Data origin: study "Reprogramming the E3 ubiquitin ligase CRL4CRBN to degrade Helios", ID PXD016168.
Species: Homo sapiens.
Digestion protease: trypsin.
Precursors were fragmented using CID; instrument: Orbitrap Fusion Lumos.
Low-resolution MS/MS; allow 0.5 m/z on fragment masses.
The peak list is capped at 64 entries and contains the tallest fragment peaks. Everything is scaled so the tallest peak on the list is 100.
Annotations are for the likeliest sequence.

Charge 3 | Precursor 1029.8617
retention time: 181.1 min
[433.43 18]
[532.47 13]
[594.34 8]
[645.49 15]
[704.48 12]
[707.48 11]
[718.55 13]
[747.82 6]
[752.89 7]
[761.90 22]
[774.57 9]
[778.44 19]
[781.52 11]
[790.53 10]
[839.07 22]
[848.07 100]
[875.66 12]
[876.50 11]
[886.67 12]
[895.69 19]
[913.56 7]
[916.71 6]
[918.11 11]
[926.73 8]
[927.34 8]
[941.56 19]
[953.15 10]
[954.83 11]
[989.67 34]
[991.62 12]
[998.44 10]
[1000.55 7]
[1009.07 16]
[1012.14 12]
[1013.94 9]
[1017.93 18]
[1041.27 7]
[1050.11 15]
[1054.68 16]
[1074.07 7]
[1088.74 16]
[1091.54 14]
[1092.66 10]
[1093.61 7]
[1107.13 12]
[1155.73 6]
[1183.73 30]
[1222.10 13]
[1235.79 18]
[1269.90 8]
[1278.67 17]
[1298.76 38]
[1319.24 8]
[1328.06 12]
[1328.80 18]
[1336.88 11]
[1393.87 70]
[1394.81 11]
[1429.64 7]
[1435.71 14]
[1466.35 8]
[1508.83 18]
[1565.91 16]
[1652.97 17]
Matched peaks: 433.43 -> y2 +GK(tmt) | 532.47 -> y3 +V | 645.49 -> y4 +L | 774.57 -> y5 +E | 875.66 -> y6 +T | 989.67 -> y7 +N | 1088.74 -> y8 +V | 1235.79 -> y9 +F | 1336.88 -> y10 +T | 1393.87 -> y11 +G | 1508.83 -> y12 +N(deam) | 1565.91 -> y13 +G | 1652.97 -> y14 +S | 895.69 -> y15 2+ +H | 953.15 -> y16 2+ +D | 1017.93 -> y17 2+ +E | 1074.07 -> y18 2+ +I | 594.34 -> b3 +(tmt)-NSY | 707.48 -> b4 +I | 778.44 -> b5 +A | 941.56 -> b6 +Y | 1054.68 -> b7 +I | 1183.73 -> b8 +E | 1298.76 -> b9 +D | 1435.71 -> b10 +H | 718.55 -> b10 2+ | 761.90 -> b11 2+ +S | 790.53 -> b12 2+ +G | 848.07 -> b13 2+ +N(deam) | 927.34 -> b15 2+ +GT | 1000.55 -> b16 2+ +F | 1050.11 -> b17 2+ +V | 1107.13 -> b18 2+ +N | 1222.10 -> b20 2+ +TE | 1278.67 -> b21 2+ +L | 781.52 -> b12-H2O 2+ | 839.07 -> b13-H2O 2+ | 918.11 -> b15-H2O 2+ | 991.62 -> b16-H2O 2+ | 1041.27 -> b17-H2O 2+ | 1269.90 -> b21-H2O 2+ | 1319.24 -> b22-H2O 2+ | 913.56 -> a6 | 886.67 -> y15-H2O 2+ or y22 3+ | 1394.81 -> y11 13C
Peptide: (tmt)-NSYIAYIEDHSGN(deam)GTFVNTELVGK(tmt), probability 0.98
Mods: a TMT 6/10/11-plex tag on the N-terminus, deamidation on N13 and a TMT 6/10/11-plex tag on K24
Molecular formula: C132[13C]8H213N31[15N]2O45
Calculated monoisotopic mass: 3086.5602 Da
Mass error: +1.0 ppm
Explained intensity: 81%
Order not fixed by the main ion series: N1-Y3, G23-K24